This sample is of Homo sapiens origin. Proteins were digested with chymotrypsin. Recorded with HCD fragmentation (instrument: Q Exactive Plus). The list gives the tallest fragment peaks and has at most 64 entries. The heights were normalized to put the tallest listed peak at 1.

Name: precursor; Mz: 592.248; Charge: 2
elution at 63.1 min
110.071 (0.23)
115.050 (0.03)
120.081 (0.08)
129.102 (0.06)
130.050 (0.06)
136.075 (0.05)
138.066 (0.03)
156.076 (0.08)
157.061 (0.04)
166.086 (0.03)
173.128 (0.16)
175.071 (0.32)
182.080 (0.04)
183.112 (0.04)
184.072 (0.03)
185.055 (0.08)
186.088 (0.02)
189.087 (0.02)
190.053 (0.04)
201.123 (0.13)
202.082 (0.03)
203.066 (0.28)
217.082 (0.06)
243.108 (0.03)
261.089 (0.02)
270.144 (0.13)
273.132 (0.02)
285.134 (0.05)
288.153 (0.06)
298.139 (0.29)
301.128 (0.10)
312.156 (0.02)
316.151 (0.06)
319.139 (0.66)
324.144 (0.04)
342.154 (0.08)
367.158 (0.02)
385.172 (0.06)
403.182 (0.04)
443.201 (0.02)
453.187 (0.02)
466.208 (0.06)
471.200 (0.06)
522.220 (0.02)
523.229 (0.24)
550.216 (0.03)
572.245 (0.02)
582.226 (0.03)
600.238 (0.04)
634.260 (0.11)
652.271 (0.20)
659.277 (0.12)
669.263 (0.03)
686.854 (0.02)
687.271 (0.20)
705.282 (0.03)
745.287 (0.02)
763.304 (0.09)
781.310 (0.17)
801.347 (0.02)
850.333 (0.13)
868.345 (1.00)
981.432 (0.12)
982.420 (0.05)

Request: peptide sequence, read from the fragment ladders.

Precursor: m/z 592.248; charge: 2+; neutral mass: 1182.481 Da.

y-ion ladder, read starting at the C-terminus, from H2O plus a proton (19.018):
y1 182.080: +163.062 = Y
y2 319.139: +137.059 = H
y3 466.208: +147.069 = F
y4 523.229: +57.021 = G
y5 652.271: +129.042 = E
y6 781.310: +129.039 = E
y7 868.345: +87.035 = S
y8 981.432: +113.087 = L/I
Step from the final y ion to the whole peptide (MH+): 202.06 = tentatively D + S, order unknown

b series, read from the N-terminus, starting from a proton (1.007):
b2 203.066: +202.059 = tentatively A + M, or D + S, order unknown
b3 316.151: +113.085 = L/I
b4 403.182: +87.031 = S

Together the steps give (202.059 Da)LSEEGFHY, with each open stretch written as its mass. Any L could be I.

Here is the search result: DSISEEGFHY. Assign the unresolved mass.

202.059 = DS (calculated 202.059)
Calculated mass 1182.483 Da; observed 1182.481 Da.

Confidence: firm, 99%
Peaks accounted for:
immonium H	110.071
immonium F	120.081
immonium Y	136.075
int(SI-CO)	173.128
a2	175.071
y1	182.080
int(SI-H2O)	183.112
b2-H2O	185.055
int(SE-CO)	189.087
int(SI)	201.123
b2	203.066
int(SE)	217.082
int(FH)	285.134
a3	288.153
b3-H2O	298.139
y2-H2O	301.128
b3	316.151
y2	319.139
int(GFH)	342.154
b4-H2O	385.172
b4	403.182
y3	466.208
int(EGFH)	471.200
y4	523.229
y5-H2O	634.260
y5	652.271
y6-H2O	763.304
y6	781.310
y7-H2O	850.333
y7	868.345
y8	981.432